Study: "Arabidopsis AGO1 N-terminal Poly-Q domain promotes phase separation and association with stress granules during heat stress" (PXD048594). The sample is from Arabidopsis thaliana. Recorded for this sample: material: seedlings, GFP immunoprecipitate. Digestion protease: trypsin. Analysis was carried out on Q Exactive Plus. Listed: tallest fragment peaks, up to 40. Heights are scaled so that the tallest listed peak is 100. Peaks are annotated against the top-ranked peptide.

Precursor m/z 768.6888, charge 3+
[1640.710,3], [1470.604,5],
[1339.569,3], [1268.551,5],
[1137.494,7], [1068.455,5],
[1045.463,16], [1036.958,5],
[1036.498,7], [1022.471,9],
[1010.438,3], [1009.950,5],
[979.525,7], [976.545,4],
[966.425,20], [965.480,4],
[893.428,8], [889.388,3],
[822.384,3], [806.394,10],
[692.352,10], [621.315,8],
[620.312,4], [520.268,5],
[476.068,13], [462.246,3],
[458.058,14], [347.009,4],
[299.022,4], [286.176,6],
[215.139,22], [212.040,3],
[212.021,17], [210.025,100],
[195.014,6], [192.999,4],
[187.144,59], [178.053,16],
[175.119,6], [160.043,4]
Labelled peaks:
mz,ion
175.12,y1 +R
520.27,y4 +C(cam)GK
621.32,y5 +T
692.35,y6 +A
806.39,y7 +N
893.43,y8 +S
1022.47,y9 +E
1137.49,y10 +D
1268.55,y11 +M
1339.57,y12 +A
1470.60,y13 +M
1640.71,y15 +GI
889.39,y16(2+) +H
966.43,y18(2+) +PG
1009.95,y19(2+) +S
1045.46,y20(2+) +A
215.14,b2 +TI
286.18,b3 +A
965.48,b10
1036.96,y20-17(2+)
187.14,a2
462.25,PGHGI internal
Likeliest peptide: TIASPGHGIMAMDESNATC(cam)GKR - 99%
Mods: carbamidomethylation on C19
Theoretical neutral mass: 2303.0457 Da
Share of listed intensity explained: 50%
Backbone bonds with an ion: 16 of 21
Residues whose order the peaks leave open: T1-I2, P5-G6, G8-I9, C19-K21